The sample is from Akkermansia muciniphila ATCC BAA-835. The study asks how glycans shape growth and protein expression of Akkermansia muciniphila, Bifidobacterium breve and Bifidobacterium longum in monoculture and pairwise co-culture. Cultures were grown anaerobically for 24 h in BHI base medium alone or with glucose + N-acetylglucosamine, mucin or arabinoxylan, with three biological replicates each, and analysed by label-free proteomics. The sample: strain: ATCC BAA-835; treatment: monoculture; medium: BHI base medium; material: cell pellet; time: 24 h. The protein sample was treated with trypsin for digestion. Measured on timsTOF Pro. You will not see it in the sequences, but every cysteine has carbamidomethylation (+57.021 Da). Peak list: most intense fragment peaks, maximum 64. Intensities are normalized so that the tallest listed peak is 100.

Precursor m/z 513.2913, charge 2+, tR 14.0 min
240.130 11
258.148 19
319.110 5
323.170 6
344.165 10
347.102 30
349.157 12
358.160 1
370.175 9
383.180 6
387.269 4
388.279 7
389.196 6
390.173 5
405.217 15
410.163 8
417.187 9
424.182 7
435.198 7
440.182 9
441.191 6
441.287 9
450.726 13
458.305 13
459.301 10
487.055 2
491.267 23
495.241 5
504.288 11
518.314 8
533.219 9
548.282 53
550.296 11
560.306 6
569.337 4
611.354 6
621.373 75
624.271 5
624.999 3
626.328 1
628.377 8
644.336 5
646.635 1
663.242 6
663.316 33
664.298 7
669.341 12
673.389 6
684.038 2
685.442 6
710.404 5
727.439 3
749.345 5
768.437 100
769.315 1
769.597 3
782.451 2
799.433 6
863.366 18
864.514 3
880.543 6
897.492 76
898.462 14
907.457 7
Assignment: KEFYALVR
Match confidence: 99%
Next best: none found
Mods: none; Formula: C49H76N12O12; Calculated mass: 1024.5706 Da; Mass error: -2.5 ppm; Intensity explained: 43%; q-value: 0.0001; From protein: Tetratricopeptide repeat protein (Amuc_1857, B2UN60)
Annotated peaks: 240.130 is b2-H2O, 258.148 is b2, 387.269 is y3, 405.217 is b3, 440.182 is int EFY, 441.287 is y4-NH3, 458.305 is y4, 504.288 is precursor-H2O++, 621.373 is y5, 768.437 is y6, 897.492 is y7